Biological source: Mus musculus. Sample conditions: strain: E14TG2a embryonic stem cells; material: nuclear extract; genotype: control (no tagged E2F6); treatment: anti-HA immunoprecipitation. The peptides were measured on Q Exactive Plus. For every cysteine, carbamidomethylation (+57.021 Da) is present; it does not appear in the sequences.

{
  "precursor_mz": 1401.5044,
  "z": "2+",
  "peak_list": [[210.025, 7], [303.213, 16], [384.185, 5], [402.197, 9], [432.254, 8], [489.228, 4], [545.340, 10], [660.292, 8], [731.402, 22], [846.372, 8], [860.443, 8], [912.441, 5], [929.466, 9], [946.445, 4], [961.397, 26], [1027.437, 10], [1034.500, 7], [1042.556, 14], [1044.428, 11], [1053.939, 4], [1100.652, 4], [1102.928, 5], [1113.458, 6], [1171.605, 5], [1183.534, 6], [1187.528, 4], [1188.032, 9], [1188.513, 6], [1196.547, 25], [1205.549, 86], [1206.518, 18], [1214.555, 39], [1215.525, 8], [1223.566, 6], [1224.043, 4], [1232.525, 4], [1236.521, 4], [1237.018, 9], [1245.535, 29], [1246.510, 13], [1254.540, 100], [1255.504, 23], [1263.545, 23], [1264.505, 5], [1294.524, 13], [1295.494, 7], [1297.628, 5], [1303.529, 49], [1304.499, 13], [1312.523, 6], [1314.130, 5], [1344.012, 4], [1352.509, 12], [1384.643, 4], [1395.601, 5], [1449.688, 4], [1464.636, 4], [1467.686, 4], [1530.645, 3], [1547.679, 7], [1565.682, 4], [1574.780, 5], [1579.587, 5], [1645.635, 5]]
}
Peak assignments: y2 303.21 | y3 432.25 | y4 545.34 | y6 731.40 | y7 860.44 | y8 1027.44 | b4 402.20 | b5 489.23 | b7 660.29 | b8 846.37 | b9 961.40 | y8-H3PO4 929.47 | y9-H3PO4 1042.56 | y12-H3PO4 1395.60 | b4-H2O 384.19 | b10-H3PO4 1044.43 | p-H3PO4²⁺ 1352.51
Putative peptide: TGKDSGNWDT[Phospho]S[Phospho]GS[Phospho]ELS[Phospho]EGELEKR 0.99
Formula: C101H164N30O55P4; Calculated mass: 2800.9909 Da; Backbone bonds with an ion: 11 of 22; Protein: Pre-mRNA-processing factor 40 homolog A (Prpf40a, Q9R1C7); Residues: 919-941; Species: Mus musculus; Neutral mass: 2800.994 Da; Order taken from the database: T1-D4, G6-N7, T10-L15, G18-E19, K22-R23